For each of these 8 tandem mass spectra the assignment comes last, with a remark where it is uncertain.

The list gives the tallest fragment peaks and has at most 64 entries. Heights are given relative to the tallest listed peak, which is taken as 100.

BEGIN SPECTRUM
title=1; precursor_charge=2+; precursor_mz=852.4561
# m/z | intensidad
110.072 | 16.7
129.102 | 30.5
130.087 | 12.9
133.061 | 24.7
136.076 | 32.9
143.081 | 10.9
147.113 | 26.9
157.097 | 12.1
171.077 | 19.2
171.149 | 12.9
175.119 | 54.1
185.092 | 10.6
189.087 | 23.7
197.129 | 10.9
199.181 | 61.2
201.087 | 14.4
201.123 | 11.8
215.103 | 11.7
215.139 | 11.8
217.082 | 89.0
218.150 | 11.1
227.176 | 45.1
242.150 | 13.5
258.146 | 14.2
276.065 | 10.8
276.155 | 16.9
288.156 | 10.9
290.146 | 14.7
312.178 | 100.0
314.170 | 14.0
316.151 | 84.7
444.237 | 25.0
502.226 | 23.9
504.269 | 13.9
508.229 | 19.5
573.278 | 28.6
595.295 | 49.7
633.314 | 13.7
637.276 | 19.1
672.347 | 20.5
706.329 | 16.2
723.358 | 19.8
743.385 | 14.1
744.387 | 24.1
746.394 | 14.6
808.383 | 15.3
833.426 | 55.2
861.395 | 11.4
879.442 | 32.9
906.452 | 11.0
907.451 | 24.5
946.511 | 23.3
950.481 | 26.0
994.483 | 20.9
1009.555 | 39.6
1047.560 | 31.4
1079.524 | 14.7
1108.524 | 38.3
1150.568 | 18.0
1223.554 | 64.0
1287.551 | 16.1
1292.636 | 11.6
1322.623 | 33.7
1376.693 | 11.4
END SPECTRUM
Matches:
* LLTSNQTISLEEVEK [99%]
Modified residues: none; Elemental formula: C73H126N18O28; Monoisotopic mass: 1702.8989 Da; Explained intensity: 23%; Residues the ladder does not order: S4-Q6, E12-V13
Peak assignments:
* 147.113 = y1
* 276.155 = y2
* 504.269 = y4
* 633.314 = y5
* 746.394 = y6
* 833.426 = y7
* 946.511 = y8
* 1047.560 = y9
* 1376.693 = y12
* 227.176 = b2
* 129.102 = y1-H2O
* 130.087 = y1-NH3
* 258.146 = y2-H2O
* 199.181 = a2

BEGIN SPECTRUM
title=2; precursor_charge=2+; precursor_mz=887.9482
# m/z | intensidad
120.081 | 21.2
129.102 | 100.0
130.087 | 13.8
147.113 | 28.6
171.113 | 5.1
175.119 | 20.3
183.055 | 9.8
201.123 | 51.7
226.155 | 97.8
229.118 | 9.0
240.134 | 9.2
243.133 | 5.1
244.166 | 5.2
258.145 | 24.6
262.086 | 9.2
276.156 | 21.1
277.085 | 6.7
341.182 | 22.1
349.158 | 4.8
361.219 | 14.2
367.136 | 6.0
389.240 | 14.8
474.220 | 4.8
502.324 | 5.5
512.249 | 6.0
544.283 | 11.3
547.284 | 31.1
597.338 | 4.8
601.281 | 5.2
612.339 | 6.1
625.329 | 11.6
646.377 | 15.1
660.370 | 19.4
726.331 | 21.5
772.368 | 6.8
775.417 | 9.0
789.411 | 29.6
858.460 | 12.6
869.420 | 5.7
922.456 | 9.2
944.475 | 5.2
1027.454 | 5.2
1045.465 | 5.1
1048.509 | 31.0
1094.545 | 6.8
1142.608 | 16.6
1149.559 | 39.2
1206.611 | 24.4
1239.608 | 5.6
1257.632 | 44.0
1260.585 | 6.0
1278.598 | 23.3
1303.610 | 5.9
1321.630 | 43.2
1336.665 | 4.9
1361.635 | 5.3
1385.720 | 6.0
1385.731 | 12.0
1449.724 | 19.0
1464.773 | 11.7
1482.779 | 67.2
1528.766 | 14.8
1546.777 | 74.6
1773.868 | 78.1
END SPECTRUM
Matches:
* DIPKN(deam)GNIM(ox)EGSLLEK [95%]
Modified residues: deamidation on N5 and oxidation on M9; Elemental formula: C75H127N19O28S; Monoisotopic mass: 1773.8819 Da; Explained intensity: 53%; Protein's organism: Spodoptera frugiperda; Residues the ladder does not order: D1-I2, G6-I8, G11-S12
Peak assignments:
* 147.113 = y1
* 276.156 = y2
* 389.240 = y3
* 502.324 = y4
* 646.377 = y6
* 775.417 = y7
* 922.456 = y8
* 1206.611 = y11
* 1321.630 = y12
* 1449.724 = y13
* 1546.777 = y14
* 229.118 = b2
* 129.102 = y1-H2O
* 130.087 = y1-NH3
* 258.145 = y2-H2O
* 858.460 = y8-CH4SO
* 1142.608 = y11-CH4SO
* 1257.632 = y12-CH4SO
* 1303.610 = y12-H2O
* 1385.731 = y13-CH4SO
* 1482.779 = y14-CH4SO
* 1528.766 = y14-H2O
* 201.123 = a2
* 341.182 = int(PKN(deam))
* 512.249 = int(PKN(deam)GN)
* 625.329 = int(PKN(deam)GNI)

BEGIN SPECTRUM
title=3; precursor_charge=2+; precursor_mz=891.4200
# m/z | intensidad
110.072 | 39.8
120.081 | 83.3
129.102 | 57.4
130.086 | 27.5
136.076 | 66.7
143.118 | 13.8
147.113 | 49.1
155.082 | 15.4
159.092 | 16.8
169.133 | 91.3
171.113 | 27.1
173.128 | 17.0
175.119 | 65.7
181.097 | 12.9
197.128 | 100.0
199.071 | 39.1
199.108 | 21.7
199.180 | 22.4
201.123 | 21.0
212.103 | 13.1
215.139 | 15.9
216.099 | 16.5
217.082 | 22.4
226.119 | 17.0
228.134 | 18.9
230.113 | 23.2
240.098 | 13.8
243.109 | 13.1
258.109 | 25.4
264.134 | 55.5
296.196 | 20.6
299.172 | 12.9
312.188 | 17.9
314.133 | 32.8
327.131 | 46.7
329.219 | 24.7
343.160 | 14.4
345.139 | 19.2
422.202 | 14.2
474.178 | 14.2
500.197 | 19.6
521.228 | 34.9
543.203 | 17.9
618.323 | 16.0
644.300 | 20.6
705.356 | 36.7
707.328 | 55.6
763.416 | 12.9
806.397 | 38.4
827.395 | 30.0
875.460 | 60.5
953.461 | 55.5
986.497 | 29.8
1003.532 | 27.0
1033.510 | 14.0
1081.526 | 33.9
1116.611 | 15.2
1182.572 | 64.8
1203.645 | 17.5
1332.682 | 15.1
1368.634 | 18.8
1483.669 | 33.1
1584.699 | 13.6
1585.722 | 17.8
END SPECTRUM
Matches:
* VPTDGETQFVSVWC(cam)R selected as M+1 [99%]
Modified residues: carbamidomethylation on C14; Elemental formula: C78H117N21O25S; Monoisotopic mass: 1779.8250 Da; Explained intensity: 39%; Protein's organism: Spodoptera frugiperda; Residues the ladder does not order: V1-P2, G5-E6, S11-V12, W13-C14
Peak assignments:
* 175.119 = y1
* 521.228 = y3
* 707.328 = y5
* 806.397 = y6
* 953.461 = y7
* 1081.526 = y8
* 1182.572 = y9
* 1368.634 = y11
* 1483.669 = y12
* 1584.699 = y13
* 197.128 = b2
* 169.133 = a2
* 314.133 = int(PTD)
* 500.197 = int(PTDGE)
* 120.081 = immonium F
* 159.092 = immonium W

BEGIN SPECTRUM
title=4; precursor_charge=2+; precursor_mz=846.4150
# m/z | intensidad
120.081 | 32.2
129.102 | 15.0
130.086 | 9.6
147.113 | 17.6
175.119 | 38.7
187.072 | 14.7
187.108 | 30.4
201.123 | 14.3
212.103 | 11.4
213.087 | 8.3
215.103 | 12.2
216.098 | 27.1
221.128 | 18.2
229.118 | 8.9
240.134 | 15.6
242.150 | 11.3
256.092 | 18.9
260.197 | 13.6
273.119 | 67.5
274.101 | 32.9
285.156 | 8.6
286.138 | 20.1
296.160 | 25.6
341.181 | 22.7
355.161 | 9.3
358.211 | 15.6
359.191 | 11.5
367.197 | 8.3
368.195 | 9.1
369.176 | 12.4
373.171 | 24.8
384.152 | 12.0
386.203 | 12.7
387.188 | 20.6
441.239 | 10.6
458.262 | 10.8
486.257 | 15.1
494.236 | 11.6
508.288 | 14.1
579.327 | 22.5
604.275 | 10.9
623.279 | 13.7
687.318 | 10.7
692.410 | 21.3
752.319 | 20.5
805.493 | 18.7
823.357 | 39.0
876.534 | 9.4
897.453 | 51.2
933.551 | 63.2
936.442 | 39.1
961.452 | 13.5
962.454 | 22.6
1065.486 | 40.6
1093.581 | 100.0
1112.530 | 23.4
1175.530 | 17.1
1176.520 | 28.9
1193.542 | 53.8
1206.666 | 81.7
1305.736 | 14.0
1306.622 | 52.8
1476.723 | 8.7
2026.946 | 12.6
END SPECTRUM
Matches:
* TNGLLQELAEEW(kyn)ER [90%]
Modified residues: oxidation to kynurenine on W12; Elemental formula: C72H114N20O27; Monoisotopic mass: 1690.8162 Da; Explained intensity: 36%; Residues the ladder does not order: T1-N2, W12-E13
Peak assignments:
* 175.119 = y1
* 494.236 = y3
* 623.279 = y4
* 752.319 = y5
* 823.357 = y6
* 936.442 = y7
* 1065.486 = y8
* 1193.542 = y9
* 1306.622 = y10
* 1476.723 = y12
* 216.098 = b2
* 273.119 = b3
* 386.203 = b4
* 1175.530 = y9-H2O
* 1176.520 = y9-NH3
* 256.092 = b3-NH3
* 368.195 = b4-H2O
* 369.176 = b4-NH3
* 358.211 = a4
* 285.156 = int(NGL)

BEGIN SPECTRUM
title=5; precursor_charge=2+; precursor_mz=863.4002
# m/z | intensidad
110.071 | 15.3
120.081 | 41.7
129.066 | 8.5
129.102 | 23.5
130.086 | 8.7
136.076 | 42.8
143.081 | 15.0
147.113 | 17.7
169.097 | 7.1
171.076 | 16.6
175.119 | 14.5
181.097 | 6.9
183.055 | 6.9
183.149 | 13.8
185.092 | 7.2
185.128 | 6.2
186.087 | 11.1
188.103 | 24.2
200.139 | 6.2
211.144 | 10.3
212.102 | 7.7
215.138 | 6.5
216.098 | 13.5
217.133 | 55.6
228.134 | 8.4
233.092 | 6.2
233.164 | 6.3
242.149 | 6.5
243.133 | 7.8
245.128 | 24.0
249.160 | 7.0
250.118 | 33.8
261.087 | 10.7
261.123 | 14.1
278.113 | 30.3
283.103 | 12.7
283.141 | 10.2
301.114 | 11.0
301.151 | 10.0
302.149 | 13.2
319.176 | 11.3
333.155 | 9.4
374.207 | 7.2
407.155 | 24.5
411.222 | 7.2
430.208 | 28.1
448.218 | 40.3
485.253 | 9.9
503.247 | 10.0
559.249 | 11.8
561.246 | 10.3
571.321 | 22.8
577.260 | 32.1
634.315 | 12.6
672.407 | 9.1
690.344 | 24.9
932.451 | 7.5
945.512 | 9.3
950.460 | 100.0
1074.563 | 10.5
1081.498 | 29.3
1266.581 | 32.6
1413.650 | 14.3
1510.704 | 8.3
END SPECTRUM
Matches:
* NTPFGQMPYIEFD(-h2o)GK [85%]
Modified residues: dehydration on D13; Elemental formula: C80H112N18O23S; Monoisotopic mass: 1724.7868 Da; Explained intensity: 64%; Residues the ladder does not order: N1-T2, G5-Q6, P8-Y9, D13-G14
Peak assignments:
* 147.113 = y1
* 301.151 = y3
* 448.218 = y4
* 577.260 = y5
* 690.344 = y6
* 950.460 = y8
* 1081.498 = y9
* 1266.581 = y11
* 1413.650 = y12
* 1510.704 = y13
* 216.098 = b2
* 129.102 = y1-H2O
* 130.086 = y1-NH3
* 283.141 = y3-H2O
* 430.208 = y4-H2O
* 559.249 = y5-H2O
* 932.451 = y8-H2O
* 188.103 = a2
* 186.087 = int(GQ)
* 215.138 = int(IE-CO)
* 217.133 = int(PF-CO)
* 243.133 = int(IE)
* 245.128 = int(PF)
* 261.123 = int(PY)
* 302.149 = int(PFG)
* 333.155 = int(FGQ)
* 374.207 = int(PYI)
* 503.247 = int(PYIE)
* 561.246 = int(PFGQM)
* 120.081 = immonium F
* 136.076 = immonium Y

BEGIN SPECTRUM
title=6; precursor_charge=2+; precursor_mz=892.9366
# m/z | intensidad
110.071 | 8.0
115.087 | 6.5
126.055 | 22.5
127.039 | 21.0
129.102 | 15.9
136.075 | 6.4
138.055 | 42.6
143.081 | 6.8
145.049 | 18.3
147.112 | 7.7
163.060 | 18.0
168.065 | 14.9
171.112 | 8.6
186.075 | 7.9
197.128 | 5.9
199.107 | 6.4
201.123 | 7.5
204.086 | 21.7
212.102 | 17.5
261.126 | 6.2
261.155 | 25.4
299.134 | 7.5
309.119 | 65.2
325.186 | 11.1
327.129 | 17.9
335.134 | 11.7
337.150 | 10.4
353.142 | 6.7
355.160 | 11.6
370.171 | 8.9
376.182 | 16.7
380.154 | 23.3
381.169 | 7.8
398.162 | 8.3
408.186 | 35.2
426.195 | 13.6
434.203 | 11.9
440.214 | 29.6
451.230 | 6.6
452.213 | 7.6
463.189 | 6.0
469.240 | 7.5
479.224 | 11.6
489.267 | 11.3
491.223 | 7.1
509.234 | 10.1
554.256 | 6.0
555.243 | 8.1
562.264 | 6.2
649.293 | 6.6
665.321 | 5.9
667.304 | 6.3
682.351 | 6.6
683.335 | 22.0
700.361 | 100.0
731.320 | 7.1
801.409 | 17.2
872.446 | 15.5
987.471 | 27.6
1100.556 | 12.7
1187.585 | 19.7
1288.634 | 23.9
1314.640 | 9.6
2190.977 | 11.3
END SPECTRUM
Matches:
* AAD(-h2o)GTVTSIDATPNLDNK [75%]
* AADGT(-h2o)VTSIDATPNLDNK [10%]
Peak assignments (best match):
* 147.112 = y1
* 261.155 = y2
* 376.182 = y3
* 489.267 = y4
* 700.361 = y6
* 801.409 = y7
* 872.446 = y8
* 987.471 = y9
* 1100.556 = y10
* 1187.585 = y11
* 1288.634 = y12
* 143.081 = b2
* 398.162 = b5
* 129.102 = y1-H2O
* 682.351 = y6-H2O
* 683.335 = y6-NH3
* 380.154 = b5-H2O
* 479.224 = b6-H2O
* 667.304 = b8-H2O
* 115.087 = a2
* 212.102 = a3
* 370.171 = a5
* 325.186 = int(PNL)
* 327.129 = int(AD(-h2o)GT)
* 355.160 = int(D(-h2o)GTV)
* 440.214 = int(PNLD)
* 554.256 = int(PNLDN)

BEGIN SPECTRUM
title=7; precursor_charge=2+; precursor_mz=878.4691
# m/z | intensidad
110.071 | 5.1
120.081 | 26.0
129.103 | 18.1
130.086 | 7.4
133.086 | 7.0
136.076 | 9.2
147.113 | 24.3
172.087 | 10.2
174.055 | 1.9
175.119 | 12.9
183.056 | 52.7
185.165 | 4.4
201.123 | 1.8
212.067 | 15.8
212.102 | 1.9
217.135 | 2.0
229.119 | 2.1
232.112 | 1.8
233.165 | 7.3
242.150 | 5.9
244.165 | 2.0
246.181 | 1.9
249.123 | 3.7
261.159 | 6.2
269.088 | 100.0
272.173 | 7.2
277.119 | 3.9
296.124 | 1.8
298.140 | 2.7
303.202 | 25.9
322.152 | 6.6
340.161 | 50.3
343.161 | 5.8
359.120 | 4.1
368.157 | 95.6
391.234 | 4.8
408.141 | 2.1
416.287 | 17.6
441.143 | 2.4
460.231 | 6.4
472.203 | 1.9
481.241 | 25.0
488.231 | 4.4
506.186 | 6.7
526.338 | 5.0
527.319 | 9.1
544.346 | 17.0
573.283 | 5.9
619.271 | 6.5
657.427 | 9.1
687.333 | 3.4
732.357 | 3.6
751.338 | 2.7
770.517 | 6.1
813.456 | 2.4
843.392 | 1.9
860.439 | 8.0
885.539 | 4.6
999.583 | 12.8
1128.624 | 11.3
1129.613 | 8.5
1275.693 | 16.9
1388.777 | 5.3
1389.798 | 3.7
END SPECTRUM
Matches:
* N(-nh3)NGVLFENDLIQIGVK [35%]
* NN(-nh3)GVLFENDLIQIGVK [35%]
Peak assignments (best match):
* 147.113 = y1
* 246.181 = y2
* 303.202 = y3
* 416.287 = y4
* 544.346 = y5
* 657.427 = y6
* 770.517 = y7
* 885.539 = y8
* 999.583 = y9
* 1128.624 = y10
* 1275.693 = y11
* 1388.777 = y12
* 212.067 = b2
* 269.088 = b3
* 368.157 = b4
* 481.241 = b5
* 129.103 = y1-H2O
* 130.086 = y1-NH3
* 527.319 = y5-NH3
* 340.161 = a4
* 201.123 = int(DL-CO)
* 229.119 = int(DL)
* 233.165 = int(LF-CO)
* 242.150 = int(IQ)
* 249.123 = int(FE-CO)
* 261.159 = int(LF)
* 277.119 = int(FE)
* 343.161 = int(NDL)
* 359.120 = int(END)
* 472.203 = int(ENDL)
* 506.186 = int(FEND)
* 120.081 = immonium F

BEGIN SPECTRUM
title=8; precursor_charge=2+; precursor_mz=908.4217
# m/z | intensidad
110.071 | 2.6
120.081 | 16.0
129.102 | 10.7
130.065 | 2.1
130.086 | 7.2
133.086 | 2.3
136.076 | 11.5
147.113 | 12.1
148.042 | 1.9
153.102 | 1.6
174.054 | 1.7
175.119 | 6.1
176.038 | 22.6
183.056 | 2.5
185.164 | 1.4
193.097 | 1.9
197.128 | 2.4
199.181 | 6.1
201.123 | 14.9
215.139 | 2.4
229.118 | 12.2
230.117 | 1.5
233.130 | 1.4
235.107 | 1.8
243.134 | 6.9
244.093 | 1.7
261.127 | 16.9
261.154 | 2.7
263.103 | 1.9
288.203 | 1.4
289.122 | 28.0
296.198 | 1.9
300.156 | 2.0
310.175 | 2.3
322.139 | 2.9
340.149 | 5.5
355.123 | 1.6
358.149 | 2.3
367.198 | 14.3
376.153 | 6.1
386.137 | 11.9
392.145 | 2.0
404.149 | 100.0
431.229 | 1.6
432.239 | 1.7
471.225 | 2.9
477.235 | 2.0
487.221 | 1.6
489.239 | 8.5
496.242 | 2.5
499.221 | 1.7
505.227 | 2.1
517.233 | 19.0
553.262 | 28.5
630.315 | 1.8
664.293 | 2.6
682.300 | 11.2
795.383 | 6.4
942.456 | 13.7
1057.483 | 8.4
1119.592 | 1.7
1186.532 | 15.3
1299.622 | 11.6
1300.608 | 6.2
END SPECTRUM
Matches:
* (fo)-M(ox)LDILEDFLEGEGYK [85%]
Modified residues: formylation on the N-terminus and oxidation on M1; Elemental formula: C81H122N16O29S; Monoisotopic mass: 1814.8284 Da; Explained intensity: 87%; Residues the ladder does not order: none
Peak assignments:
* 147.113 = y1
* 310.175 = y2
* 367.198 = y3
* 496.242 = y4
* 553.262 = y5
* 682.300 = y6
* 795.383 = y7
* 942.456 = y8
* 1057.483 = y9
* 1186.532 = y10
* 1299.622 = y11
* 176.038 = b1
* 289.122 = b2
* 404.149 = b3
* 517.233 = b4
* 630.315 = b5
* 129.102 = y1-H2O
* 130.086 = y1-NH3
* 664.293 = y6-H2O
* 340.149 = b3-CH4SO
* 386.137 = b3-H2O
* 499.221 = b4-H2O
* 148.042 = a1
* 261.127 = a2
* 376.153 = a3
* 489.239 = a4
* 201.123 = int(LD-CO)
* 215.139 = int(LE-CO)
* 229.118 = int(LD)
* 235.107 = int(DF-CO)
* 243.134 = int(LE)
* 244.093 = int(GEG)
* 263.103 = int(DF)
* 300.156 = int(LEG)
* 392.145 = int(EDF)
* 505.227 = int(LEDF)
* 120.081 = immonium F
* 136.076 = immonium Y

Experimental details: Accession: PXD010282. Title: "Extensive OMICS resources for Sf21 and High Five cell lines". Organisms in this study: Spodoptera frugiperda and Trichoplusia ni. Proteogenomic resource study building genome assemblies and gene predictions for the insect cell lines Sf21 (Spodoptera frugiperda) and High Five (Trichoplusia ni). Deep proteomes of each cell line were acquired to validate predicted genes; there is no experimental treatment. Protease for the digest: trypsin. Charge deconvolution was applied to those fragments whose charge was readable.